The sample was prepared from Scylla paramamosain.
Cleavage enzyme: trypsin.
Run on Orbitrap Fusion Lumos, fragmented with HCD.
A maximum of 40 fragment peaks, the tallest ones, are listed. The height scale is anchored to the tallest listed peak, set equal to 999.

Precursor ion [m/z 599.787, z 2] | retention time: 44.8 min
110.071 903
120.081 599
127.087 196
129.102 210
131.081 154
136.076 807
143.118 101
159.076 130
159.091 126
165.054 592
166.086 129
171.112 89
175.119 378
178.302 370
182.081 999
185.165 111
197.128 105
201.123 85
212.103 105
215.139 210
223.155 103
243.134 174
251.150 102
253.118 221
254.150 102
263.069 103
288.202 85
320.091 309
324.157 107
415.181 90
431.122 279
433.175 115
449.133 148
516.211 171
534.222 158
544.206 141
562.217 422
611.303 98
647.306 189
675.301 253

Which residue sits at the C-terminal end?
Tyrosine (Y).

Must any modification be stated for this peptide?
Yes. Reportable: oxidation on M5.

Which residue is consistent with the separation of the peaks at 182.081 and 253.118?
The step is 71.037; alanine (A) has residue mass 71.037 and matches it.

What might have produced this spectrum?
IEGDM[+15.9949]IIASAY, 99%

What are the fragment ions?
- 182.081: y1
- 253.118: y2
- 243.134: b2
- 415.181: b4
- 562.217: b5
- 675.301: b6
- 544.206: b5-H2O
- 611.303: b6-CH4SO
- 215.139: a2
- 534.222: a5
- 647.306: a6
- 320.091: internal GDM[+15.9949]
- 433.175: internal GDM[+15.9949]I
- 449.133: internal EGDM[+15.9949]
- 136.076: imm. Y

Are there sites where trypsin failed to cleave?
None present.